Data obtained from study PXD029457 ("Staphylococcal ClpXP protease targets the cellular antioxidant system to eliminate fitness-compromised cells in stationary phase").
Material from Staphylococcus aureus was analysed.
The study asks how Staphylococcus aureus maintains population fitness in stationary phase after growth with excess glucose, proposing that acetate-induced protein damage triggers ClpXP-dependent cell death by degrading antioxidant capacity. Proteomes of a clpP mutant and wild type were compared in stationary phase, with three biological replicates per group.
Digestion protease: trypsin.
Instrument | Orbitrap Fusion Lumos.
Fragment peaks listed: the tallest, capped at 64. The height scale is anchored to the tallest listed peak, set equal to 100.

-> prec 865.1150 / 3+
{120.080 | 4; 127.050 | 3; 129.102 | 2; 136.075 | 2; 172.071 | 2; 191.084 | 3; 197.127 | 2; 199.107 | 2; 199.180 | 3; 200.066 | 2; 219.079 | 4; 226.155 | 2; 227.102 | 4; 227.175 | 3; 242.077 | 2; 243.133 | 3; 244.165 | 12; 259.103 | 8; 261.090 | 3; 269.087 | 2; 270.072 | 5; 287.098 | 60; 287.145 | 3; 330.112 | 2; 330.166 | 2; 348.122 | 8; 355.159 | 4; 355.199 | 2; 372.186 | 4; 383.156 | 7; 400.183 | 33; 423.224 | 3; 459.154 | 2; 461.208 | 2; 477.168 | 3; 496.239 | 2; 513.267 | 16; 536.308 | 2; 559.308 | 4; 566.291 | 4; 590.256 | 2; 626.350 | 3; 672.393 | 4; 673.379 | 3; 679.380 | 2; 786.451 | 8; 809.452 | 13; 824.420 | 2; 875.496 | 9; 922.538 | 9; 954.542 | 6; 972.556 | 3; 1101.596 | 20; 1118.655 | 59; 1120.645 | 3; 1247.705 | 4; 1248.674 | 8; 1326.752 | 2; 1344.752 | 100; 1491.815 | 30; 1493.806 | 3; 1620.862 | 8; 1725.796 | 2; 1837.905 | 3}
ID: (cam)-NDIILESMEFPEPVIHLSVEPK
Confidence: 75%
Alternative assignments: ND(cam)IILESMEFPEPVIHLSVEPK [10%]
The fragments leave the site open.
Peak annotations (top candidate): 1344.752 y12, 287.098 b2, 1118.655 y10, 400.183 b3, 1491.815 y13, 513.267 b4, 809.452 y7, 244.165 y2, 922.538 y8, 259.103 a2, 1620.862 y14, 348.122 ESM internal, 383.156 b3-NH3, 270.072 b2-NH3, 219.079 SM internal, 1247.705 y11, 120.080 imm(F), 227.102 PE internal, 559.308 y5, 372.186 a3, 672.393 y6, 199.180 II-CO internal, 261.090 ME internal, 477.168 ESME internal, 243.133 LE internal, 227.175 II internal, 626.350 b5, 423.224 PEPV internal, 191.084 SM-CO internal, 824.420 b7-H2O, 330.112 ESM-H2O internal, 330.166 LES internal, 1326.752 y12-H2O, 355.199 y3-H2O, 496.239 b4-NH3, 269.087 b2-H2O, 197.127 PV internal, 199.107 PE-CO internal, 461.208 LESM internal, 172.071 b1, 536.308 PEPVI internal, 226.155 y2-H2O, 129.102 y1-H2O